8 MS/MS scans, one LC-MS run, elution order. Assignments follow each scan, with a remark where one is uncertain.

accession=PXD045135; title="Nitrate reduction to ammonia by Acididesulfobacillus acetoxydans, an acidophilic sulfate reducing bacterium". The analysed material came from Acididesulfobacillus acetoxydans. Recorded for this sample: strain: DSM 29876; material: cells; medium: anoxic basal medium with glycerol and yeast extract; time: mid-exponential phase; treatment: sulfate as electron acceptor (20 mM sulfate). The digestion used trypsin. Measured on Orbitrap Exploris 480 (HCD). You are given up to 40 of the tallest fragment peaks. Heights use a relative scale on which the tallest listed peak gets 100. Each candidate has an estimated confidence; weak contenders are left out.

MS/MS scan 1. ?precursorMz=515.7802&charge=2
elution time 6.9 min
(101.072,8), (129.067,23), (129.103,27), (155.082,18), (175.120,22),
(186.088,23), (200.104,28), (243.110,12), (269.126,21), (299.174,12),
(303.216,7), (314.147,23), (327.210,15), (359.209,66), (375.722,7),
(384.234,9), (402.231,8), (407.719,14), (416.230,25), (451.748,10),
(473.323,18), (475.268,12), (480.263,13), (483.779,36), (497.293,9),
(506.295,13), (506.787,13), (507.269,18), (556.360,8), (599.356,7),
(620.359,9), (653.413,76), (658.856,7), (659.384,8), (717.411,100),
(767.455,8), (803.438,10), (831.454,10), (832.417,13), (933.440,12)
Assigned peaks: {"y1": 175.12, "y2": 303.22, "y4": 473.32, "y5": 620.36, "y6": 717.41, "y6++": 359.21, "y7": 831.45, "y7++": 416.23, "y8++": 451.75, "y9++": 480.26, "b2": 129.07, "b3": 200.10, "b4": 314.15, "y5-CH4SO": 556.36, "y6-CH4SO": 653.41, "y6-CH4SO++": 327.21, "y7-CH4SO": 767.46, "y7-CH4SO++": 384.23, "y7-NH3++": 407.72, "a2": 101.07, "prec-CH4SO++": 483.78, "prec-NH3++": 507.27, "int AN": 186.09, "int GAN": 243.11}
Best hit: AGANPM(+15.99)GIKR, 0.99
Intensity explained: 75% | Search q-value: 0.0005 | Protein's organism: Acididesulfobacillus acetoxydans | Measured neutral mass: 1029.546 Da

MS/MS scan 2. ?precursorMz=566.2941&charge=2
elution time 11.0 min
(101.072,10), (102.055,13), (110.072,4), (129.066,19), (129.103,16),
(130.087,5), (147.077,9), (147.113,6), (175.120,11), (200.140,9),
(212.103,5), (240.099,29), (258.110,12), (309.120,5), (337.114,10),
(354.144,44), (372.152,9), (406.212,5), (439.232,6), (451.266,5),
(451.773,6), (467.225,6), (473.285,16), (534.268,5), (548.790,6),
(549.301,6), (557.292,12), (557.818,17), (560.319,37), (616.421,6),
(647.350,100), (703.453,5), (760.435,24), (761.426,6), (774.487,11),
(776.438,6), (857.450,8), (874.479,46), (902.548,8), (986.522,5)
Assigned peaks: {"y4": 473.29, "y5": 560.32, "y6": 647.35, "y7": 760.44, "y8": 874.48, "b2": 258.11, "b3": 372.15, "y8-NH3": 857.45, "b2-H2O": 240.10, "b3-H2O": 354.14, "b4-H2O": 467.23, "a1": 102.06, "prec-H2O++": 557.29, "Q immonium": 101.07}
Best hit: EQNLSSGQRI, 0.99
Intensity explained: 65% | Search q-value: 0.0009 | Protein's organism: Acididesulfobacillus acetoxydans | Measured neutral mass: 1130.574 Da

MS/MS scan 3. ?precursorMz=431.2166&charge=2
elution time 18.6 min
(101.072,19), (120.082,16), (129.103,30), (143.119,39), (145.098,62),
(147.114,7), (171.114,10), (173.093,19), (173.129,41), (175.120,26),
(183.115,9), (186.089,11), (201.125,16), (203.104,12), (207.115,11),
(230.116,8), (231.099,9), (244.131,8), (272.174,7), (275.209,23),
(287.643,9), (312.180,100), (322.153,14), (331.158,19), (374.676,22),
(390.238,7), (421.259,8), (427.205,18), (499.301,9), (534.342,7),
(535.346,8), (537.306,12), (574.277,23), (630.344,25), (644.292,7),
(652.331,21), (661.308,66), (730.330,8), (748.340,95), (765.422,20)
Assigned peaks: {"y1": 175.12, "y2": 312.18, "y3": 427.21, "y4": 574.28, "y4++": 287.64, "y5": 661.31, "y5++": 331.16, "y6": 748.34, "y6++": 374.68, "b2": 201.13, "y5-H2O++": 322.15, "y6-H2O": 730.33, "b2-H2O": 183.12, "a2": 173.13, "F immonium": 120.08}
Best hit: LSSFDHR, 0.99
Intensity explained: 55% | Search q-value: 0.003 | Protein's organism: Acididesulfobacillus acetoxydans | Measured neutral mass: 860.419 Da

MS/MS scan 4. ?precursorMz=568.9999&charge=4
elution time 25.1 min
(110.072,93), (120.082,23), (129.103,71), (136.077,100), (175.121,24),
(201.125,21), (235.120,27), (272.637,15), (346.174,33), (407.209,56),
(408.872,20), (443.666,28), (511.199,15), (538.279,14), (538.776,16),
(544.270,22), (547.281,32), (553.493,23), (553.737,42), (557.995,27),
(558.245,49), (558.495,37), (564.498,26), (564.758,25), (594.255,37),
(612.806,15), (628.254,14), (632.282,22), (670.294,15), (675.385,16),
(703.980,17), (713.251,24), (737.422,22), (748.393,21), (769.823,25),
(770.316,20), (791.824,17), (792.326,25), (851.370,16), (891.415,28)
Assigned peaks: {"y1": 175.12, "y3": 407.21, "y4": 544.27, "y4++": 272.64, "y5++": 346.17, "y7": 891.42, "y10++": 612.81, "y10+++": 408.87, "y16+++": 670.29, "y17+++": 703.98, "b13++": 791.82, "prec-H2O++++": 564.50, "int PH": 235.12, "H immonium": 110.07, "F immonium": 120.08, "Y immonium": 136.08, "b13++ isotope": 792.33}
Best hit: YTDLPEEYPHVAEFHTMR with a calcium ion in place of two protons (+37.947 Da) (unlocalised), 0.40; or another sequence or form, 0.60
Measured neutral mass: 2271.970 Da

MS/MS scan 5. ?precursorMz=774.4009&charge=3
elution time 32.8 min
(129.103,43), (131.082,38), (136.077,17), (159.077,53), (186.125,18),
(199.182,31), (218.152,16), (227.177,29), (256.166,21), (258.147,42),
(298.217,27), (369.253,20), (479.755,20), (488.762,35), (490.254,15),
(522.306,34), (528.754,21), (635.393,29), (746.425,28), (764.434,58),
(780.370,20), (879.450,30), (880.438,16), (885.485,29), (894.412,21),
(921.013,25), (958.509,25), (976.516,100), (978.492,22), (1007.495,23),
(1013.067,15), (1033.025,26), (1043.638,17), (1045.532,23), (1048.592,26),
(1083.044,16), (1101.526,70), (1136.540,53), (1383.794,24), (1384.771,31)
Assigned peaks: -
Best hit: not identified
Measured neutral mass: 2320.181 Da

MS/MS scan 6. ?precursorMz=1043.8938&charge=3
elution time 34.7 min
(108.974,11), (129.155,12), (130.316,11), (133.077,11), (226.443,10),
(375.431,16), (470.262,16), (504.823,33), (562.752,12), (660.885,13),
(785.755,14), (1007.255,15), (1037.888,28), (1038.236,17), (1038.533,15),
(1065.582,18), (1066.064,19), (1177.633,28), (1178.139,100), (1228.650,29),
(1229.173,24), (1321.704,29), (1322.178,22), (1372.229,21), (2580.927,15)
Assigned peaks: -
Best hit: unidentified
Measured neutral mass: 3128.660 Da

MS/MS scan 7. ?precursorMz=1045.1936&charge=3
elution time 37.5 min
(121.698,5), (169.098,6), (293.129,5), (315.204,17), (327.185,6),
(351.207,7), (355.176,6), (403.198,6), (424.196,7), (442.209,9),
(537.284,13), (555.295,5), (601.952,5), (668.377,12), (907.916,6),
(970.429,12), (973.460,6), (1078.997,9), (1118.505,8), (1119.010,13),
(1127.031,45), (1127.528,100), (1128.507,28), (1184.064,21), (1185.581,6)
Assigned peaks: {"y3": 315.20, "y16++": 907.92, "y17++": 973.46, "y19++": 1079.00, "y20++": 1127.53, "y21++": 1184.06, "y20-H2O++": 1118.51, "y20-NH3++": 1119.01, "int PA": 169.10, "int PAWSI": 555.30}
Best hit: IVPAWSILPPNMPGYQ(+0.98)ENPSGYKYDPAK, 0.25; or IVPAWSILPPNMPGYQEN(+0.98)PSGYKYDPAK, 0.20; or IVPAWSILPPN(+0.98)MPGYQENPSGYKYDPAK, 0.10; or another sequence or form, 0.45
The peaks do not settle the modification site.
Measured neutral mass: 3132.559 Da

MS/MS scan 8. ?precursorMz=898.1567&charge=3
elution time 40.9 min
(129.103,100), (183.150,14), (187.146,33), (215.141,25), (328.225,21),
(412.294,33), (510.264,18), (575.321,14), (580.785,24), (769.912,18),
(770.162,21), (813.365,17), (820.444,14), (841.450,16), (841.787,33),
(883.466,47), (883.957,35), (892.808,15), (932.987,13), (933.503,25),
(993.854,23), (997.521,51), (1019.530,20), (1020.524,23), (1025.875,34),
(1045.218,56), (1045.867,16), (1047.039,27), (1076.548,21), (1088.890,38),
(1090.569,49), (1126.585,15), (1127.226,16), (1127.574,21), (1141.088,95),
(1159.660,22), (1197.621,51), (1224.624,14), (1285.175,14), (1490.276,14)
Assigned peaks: {"y5": 575.32, "y9": 1019.53, "y9++": 510.26, "y10": 1076.55, "y18++": 997.52, "y19++": 1047.04, "y20++": 1090.57, "y21++": 1141.09, "y22++": 1197.62, "y23+++": 841.45, "b4": 412.29, "b11": 1159.66, "y23+++ isotope": 841.79}
Best hit: GIKLTSVEVPIPVNFGPAFEGETIR, carrying a sodium ion in place of a proton (+21.982 Da) at an undetermined site, 0.40; or another sequence or form, 0.60
Measured neutral mass: 2691.448 Da